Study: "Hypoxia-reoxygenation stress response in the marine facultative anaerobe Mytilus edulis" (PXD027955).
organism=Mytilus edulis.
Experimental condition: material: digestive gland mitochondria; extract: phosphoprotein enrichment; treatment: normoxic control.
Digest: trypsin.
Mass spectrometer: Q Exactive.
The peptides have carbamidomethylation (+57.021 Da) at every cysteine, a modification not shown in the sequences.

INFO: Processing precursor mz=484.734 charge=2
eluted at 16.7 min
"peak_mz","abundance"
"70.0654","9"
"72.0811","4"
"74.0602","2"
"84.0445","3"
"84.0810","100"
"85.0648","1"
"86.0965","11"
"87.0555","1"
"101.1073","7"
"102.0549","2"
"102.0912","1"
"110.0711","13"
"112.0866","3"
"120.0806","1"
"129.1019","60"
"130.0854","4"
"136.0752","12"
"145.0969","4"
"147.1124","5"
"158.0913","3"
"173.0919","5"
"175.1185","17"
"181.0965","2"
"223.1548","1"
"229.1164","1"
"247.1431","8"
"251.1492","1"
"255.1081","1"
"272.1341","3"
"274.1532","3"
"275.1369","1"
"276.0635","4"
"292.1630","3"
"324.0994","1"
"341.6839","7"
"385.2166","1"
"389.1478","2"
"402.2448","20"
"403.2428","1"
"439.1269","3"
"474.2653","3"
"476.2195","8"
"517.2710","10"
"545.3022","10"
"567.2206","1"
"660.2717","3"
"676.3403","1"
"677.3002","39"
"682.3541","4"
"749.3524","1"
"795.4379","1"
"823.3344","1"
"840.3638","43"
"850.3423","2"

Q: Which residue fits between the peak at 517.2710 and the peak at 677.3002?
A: The difference is 160.0292, which corresponds to cysteine (C) with carbamidomethylation, residue mass 160.0306.

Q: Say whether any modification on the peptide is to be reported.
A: No, none to report.

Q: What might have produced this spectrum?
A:
#1 KYCDLNR (0.99)

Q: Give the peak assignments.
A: K-NH3 immonium 84.0810, L/I immonium 86.0965, N immonium 87.0555, a1 101.1073, R-NH3 immonium 112.0866, Y immonium 136.0752, y1-NH3 158.0913, y1 175.1185, int(DL) 229.1164, y2-NH3 272.1341, b2-H2O 274.1532, b2-NH3 275.1369, int(CD) 276.0635, b2 292.1630, int(YC) 324.0994, y3-NH3 385.2166, int(CDL) 389.1478, y3 402.2448, int(YCD) 439.1269, precursor-NH3²⁺ 476.2195, y4 517.2710, b4 567.2206, y5-NH3 660.2717, y5 677.3002, y6-NH3 823.3344, y6 840.3638

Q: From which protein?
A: Large ribosomal subunit protein uL13 (RpL13A, Q3HNK3), residues 135 to 141.

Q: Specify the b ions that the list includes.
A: b2 and b4.

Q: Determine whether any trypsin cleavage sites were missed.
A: 1 in total, after K1.